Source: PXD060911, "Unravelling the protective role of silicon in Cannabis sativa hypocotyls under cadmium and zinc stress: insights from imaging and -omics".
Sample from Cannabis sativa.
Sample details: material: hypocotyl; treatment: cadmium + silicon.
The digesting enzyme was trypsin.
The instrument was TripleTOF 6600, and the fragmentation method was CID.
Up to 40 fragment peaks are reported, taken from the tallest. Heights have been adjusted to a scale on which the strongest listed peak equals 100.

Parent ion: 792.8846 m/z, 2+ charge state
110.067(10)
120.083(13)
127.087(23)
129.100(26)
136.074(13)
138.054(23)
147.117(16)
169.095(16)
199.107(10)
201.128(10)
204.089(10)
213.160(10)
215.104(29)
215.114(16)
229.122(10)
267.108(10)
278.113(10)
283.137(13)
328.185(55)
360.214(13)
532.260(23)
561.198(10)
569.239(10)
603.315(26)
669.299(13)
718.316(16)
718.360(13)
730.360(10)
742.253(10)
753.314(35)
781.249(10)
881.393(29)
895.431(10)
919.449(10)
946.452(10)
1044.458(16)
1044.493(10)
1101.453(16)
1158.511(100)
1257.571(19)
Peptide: VDLVGGYYDAGDNVK
Estimated probability: 90%
PTMs: none; Chemical formula: C70H105N17O25; Calculated monoisotopic mass: 1583.7468 Da; Share of listed intensity explained: 44%; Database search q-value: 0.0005; Order not shown by the fragments: V1-D2, Y8-D9, A10-K15
Fragment annotation: {"y1-H2O": 129.100, "Y immonium": 136.074, "b2": 215.104, "GGY internal": 278.113, "b3": 328.185, "y6": 603.315, "y8": 881.393, "y9": 1044.458, "y11": 1158.511, "y12": 1257.571}